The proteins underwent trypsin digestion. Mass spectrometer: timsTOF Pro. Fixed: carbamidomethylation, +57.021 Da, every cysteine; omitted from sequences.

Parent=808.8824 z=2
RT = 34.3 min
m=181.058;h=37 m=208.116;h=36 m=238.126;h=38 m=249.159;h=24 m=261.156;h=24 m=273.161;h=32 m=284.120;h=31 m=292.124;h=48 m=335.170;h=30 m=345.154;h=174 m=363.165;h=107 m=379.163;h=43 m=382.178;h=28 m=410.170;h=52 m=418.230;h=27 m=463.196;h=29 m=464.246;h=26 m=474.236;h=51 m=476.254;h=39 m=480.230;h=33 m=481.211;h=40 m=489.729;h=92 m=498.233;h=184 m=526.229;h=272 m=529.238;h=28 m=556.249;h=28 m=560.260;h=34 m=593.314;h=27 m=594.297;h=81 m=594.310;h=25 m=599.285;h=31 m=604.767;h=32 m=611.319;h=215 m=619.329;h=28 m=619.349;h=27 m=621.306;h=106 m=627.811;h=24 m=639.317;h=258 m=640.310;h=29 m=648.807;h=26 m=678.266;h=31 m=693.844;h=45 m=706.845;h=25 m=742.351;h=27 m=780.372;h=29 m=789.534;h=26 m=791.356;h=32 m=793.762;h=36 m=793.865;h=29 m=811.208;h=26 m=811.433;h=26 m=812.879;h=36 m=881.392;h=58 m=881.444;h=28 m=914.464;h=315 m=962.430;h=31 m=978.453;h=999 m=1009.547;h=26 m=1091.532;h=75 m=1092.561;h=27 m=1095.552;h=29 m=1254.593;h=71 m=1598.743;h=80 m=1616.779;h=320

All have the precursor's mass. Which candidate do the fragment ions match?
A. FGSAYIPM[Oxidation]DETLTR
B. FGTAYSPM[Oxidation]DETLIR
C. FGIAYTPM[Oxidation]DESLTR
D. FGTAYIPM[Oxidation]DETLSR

Final answer: A, FGSAYIPM[Oxidation]DETLTR. Totals of matched b and y ions: 12 for A, 1 for B, 1 for C and 1 for D.

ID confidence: firm, 99%
Fragment ions: 292.124 b3, 335.170 a4, 345.154 b4-H2O, 363.165 b4, 379.163 internal GSAY, 481.211 y8-NH3 2+, 489.729 y8 2+, 498.233 a5, 526.229 b5, 611.319 a6, 619.349 y5, 621.306 b6-H2O, 627.811 y10 2+, 639.317 b6, 706.845 y12 2+, 881.392 y7, 978.453 y8, 1091.532 y9, 1254.593 y10